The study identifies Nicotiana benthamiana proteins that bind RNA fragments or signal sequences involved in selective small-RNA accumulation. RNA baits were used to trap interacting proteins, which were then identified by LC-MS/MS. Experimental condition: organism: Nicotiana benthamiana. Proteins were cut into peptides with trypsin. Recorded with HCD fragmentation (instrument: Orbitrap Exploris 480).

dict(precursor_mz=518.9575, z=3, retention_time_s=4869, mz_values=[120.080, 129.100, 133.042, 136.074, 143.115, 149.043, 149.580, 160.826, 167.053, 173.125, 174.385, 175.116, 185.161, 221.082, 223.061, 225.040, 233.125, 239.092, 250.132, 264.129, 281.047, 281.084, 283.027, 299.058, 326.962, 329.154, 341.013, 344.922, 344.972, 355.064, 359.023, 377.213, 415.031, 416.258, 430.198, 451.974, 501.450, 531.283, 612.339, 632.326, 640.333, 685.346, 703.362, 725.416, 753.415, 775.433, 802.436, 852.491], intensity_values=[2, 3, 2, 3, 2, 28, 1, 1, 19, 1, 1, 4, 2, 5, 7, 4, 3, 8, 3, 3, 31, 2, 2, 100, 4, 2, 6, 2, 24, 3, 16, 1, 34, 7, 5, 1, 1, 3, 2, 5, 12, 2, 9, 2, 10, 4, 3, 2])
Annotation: 175.116: y1 +R, 416.258: y4 +VAA, 531.283: y5 +D, 632.326: y6 +T, 703.362: y7 +A, 802.436: y8 +V, 329.154: b3 +RGD, 430.198: b4 +T, 264.129: b5++ +P, 640.333: b6 +I, 753.415: b7 +L, 377.213: b7++, 852.491: b8 +V, 685.346: y7-H2O, 612.339: a6
Best hit: RGDTPILVATDVAAR
Probability: 99%
Competing matches: none found
Elemental formula: C66H115N21O22
Calculated mass: 1553.8526 Da
Precursor mass error: -1.2 ppm
Share of listed intensity explained: 18%
Neutral mass: 1553.851 Da
Order not fixed by the main ion series: R1-D3, V12-A14